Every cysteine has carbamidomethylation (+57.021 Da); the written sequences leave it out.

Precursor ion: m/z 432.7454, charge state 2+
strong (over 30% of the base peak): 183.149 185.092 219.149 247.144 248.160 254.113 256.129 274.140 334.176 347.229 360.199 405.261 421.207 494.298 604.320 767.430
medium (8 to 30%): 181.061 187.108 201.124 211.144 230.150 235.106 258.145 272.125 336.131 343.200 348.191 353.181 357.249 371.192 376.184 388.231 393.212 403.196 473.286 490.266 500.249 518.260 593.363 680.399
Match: PSSVFVTK, probability 99%
Modified residues: none; Elemental formula: C40H65N9O12; Precursor mass error: +1.1 ppm; Matched intensity: 73%; Bond coverage: 6 of 7; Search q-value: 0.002; Protein: Sperm-tail PG-rich repeat (LMXM_34_3925, E9B6S0); Observed mass: 863.476 Da
Fragment matches: 248.160 y2 +TK, 347.229 y3 +V, 494.298 y4 +F, 593.363 y5 +V, 680.399 y6 +S, 767.430 y7 +S, 185.092 b2 +PS, 272.125 b3 +S, 371.192 b4 +V, 518.260 b5 +F, 230.150 y2-H2O, 254.113 b3-H2O, 353.181 b4-H2O, 500.249 b5-H2O, 343.200 a4, 490.266 a5, 187.108 internal-SV, 201.124 internal-VT, 219.149 internal-VF-CO, 247.144 internal-VF, 256.129 internal-SSV-H2O, 274.140 internal-SSV, 334.176 internal-SVF, 348.191 internal-FVT, 421.207 internal-SSVF

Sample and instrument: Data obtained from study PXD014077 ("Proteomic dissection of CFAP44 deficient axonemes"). Organism: Leishmania mexicana MHOM/GT/2001/U1103. Experimental condition: strain: MHOM/GT/2001/U1103 Cas9 T7; material: flagellar skeletons (axonemes) of promastigotes; genotype: parental (Cas9 T7); extract: detergent- and salt-insoluble flagellar skeleton fraction. Cleavage enzyme: trypsin. Instrument: Q Exactive (fragmentation by HCD).